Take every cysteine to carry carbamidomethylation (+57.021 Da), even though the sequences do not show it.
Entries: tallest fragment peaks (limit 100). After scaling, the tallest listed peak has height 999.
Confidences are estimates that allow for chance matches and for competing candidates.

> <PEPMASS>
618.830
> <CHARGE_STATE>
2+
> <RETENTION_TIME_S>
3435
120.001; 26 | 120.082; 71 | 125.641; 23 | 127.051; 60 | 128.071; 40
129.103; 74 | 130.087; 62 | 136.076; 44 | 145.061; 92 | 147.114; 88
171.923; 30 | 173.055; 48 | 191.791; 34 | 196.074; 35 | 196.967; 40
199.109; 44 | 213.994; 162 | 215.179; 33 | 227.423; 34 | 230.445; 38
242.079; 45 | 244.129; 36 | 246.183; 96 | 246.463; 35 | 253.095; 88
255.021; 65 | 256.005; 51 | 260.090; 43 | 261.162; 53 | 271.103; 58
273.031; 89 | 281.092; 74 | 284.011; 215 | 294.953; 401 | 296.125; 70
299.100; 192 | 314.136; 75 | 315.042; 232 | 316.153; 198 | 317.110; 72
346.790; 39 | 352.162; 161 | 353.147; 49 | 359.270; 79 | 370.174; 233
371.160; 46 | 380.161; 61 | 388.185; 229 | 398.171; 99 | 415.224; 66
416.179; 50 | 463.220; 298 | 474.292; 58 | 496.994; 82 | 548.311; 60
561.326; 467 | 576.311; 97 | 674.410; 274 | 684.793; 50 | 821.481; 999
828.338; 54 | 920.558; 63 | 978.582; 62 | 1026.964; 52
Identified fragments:
147.11 y1
246.18 y2
359.27 y3
474.29 y4
561.33 y5
674.41 y6
821.48 y7
920.56 y8
173.06 b2
260.09 b3
317.11 b4
416.18 b5
129.10 y1-H2O
130.09 y1-NH3
242.08 b3-H2O
299.10 b4-H2O
398.17 b5-H2O
145.06 a2
388.19 a5
244.13 internal-SGV
261.16 internal-FI
316.15 internal-ISD
415.22 internal-SDIV
463.22 internal-FISD
120.08 F immonium
Candidate peptides:
1. N(deam)GSGVFISDIVK: confident
Elemental formula: C55H89N13O19
Monoisotopic mass: 1235.6398 Da
Intensity explained: 55%
Protein's organism: Homo sapiens
Observed mass: 1235.645 Da
Stretches of unproven order: N1-G2

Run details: Origin (species): Homo sapiens. Enzymatic digestion was performed using trypsin. Frag. method: HCD.